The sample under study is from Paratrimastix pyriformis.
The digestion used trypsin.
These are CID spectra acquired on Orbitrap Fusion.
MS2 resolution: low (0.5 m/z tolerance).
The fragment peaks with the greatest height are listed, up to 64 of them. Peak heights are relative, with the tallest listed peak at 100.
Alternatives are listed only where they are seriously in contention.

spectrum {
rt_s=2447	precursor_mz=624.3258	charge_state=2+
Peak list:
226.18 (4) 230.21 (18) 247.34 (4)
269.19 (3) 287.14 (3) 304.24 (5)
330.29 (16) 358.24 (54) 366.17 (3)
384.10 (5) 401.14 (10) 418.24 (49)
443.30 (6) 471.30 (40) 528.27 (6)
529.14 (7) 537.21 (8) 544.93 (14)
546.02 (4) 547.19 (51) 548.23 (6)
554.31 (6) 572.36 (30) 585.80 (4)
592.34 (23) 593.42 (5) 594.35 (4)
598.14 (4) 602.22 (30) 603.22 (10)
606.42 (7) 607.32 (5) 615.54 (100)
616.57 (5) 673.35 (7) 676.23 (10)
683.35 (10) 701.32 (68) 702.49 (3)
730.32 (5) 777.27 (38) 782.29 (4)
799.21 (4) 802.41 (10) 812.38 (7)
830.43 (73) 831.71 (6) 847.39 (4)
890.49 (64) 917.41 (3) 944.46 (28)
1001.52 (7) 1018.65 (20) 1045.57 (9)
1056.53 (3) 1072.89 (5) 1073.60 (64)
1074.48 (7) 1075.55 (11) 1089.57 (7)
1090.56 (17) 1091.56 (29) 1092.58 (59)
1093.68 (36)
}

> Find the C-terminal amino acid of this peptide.
It is arginine (R).

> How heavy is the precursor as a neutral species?
Neutral mass: 1246.637 Da; formula: (m/z − 1.00728) × 2.

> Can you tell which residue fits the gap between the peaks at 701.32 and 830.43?
The difference is 129.11, which corresponds to glutamate (E), residue mass 129.04.

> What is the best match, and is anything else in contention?
[TMT6plex]-QLTEENER
Est. probability: 0.99

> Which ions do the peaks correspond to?
615.54 [parent-H2O++], 830.43 [b5], 701.32 [b4], 890.49 [y7], 1073.60 [b7], 358.24 [b1], 547.19 [y4], 418.24 [y3], 471.30 [b2], 777.27 [y6], 572.36 [b3], 944.46 [b6], 330.29 [a1], 676.23 [y5], 683.35 [b4-H2O], 401.14 [y3-NH3], 802.41 [a5], 1045.57 [a7], 529.14 [y4-H2O], 1074.48 [b7 13C], 673.35 [a4], 812.38 [b5-H2O], 554.31 [b3-H2O], 548.23 [y4 13C], 443.30 [a2], 304.24 [y2], 702.49 [b4 13C], 1056.53 [b7-NH3], 287.14 [y2-NH3]

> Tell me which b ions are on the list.
b1, b2, b3, b4, b5, b6 and b7.

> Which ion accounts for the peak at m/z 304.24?
At m/z 304.24 the ion is y2, which denotes the last 2 residues (ER), charge 1+.

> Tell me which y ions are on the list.
y2, y3, y4, y5, y6 and y7.